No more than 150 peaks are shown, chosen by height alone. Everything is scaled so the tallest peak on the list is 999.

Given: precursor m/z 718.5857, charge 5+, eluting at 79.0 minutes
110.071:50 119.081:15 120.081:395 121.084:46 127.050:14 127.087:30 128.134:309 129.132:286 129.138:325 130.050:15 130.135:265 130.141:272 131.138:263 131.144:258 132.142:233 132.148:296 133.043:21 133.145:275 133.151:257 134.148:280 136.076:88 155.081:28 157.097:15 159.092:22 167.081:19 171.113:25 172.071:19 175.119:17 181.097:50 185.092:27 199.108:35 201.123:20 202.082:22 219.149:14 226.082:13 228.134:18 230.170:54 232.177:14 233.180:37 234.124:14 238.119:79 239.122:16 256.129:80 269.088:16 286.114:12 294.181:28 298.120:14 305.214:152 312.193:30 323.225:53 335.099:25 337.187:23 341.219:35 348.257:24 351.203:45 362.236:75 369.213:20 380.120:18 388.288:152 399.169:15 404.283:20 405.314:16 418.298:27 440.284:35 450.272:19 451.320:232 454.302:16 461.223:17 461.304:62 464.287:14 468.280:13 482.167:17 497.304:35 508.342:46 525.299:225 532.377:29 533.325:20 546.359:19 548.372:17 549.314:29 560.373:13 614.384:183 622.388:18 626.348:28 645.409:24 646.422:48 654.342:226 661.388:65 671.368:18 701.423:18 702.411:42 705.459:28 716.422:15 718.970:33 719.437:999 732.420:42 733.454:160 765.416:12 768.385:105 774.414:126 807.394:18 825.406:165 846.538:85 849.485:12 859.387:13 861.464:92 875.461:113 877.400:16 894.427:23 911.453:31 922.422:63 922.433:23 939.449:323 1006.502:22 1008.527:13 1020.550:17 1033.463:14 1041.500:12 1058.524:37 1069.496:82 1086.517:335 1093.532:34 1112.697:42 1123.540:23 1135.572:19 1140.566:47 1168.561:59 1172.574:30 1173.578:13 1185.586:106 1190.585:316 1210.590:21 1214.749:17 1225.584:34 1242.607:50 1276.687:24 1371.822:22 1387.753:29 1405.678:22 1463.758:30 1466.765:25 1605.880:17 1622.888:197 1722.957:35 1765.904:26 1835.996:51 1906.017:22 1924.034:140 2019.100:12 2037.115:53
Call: (+304.21)-GYENGNFVGPTIISNVK(+304.21)PSMTC(+57.02)YK(+304.21)
Match confidence: 99%
Precursor error: -0.5 ppm; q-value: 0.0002; Protein's organism: Rattus norvegicus; Order not shown by the fragments: P10-S14, N15-V16
Peak annotations: 120.081: imm. F; 121.084: imm. F M+1; 127.087: int GP-28; 128.134: reporter; 129.132: reporter; 129.138: reporter; 130.135: reporter; 130.141: reporter; 131.138: reporter; 131.144: reporter; 132.142: reporter; 132.148: reporter; 133.043: imm. C(cam); 133.145: reporter; 133.151: reporter; 134.148: reporter; 136.076: imm. Y; 155.081: int GP; 157.097: int VG; 167.081: int PS-18; 171.113: int PT-28; 172.071: int NG; 181.097: int PT-18; 185.092: int PS; 199.108: int PT; 201.123: int IS; 202.082: int SN; 238.119: int GPT-18; 239.122: int GPT-18 M+1; 256.129: int GPT; 286.114: int NGN; 294.181: int PTI-18; 305.214: whole tag; 312.193: int PTI; 362.236: b1; 369.213: int GPTI; 451.320: y1; 497.304: a2; 525.299: b2; 532.377: int VK(+304.21); 614.384: y2; 626.348: a3; 646.422: int NVK(+304.21); 654.342: b3; 733.454: int SNVK(+304.21); 768.385: b4; 774.414: y3; 807.394: b5-18; 825.406: b5; 875.461: y4; 911.453: a6; 922.422: b6-17; 939.449: b6; 1006.502: y5; 1058.524: a7; 1069.496: b7-17; 1086.517: b7; 1093.532: y6; 1168.561: b8-17; 1172.574: y7-18; 1173.578: y7-18 M+1; 1185.586: b8; 1190.585: y7; 1225.584: b9-17; 1242.607: b9; 1622.888: y8; 1835.996: y10; 1906.017: y11-17; 2019.100: y12-17

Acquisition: The sample comes from Rattus norvegicus. Sample conditions: material: hippocampus; time: aged (70 weeks old at start); tmt mix: ethanol gavage and water gavage rats; fraction: 16. The protein sample was treated with trypsin for digestion. The instrument used was Q Exactive HF.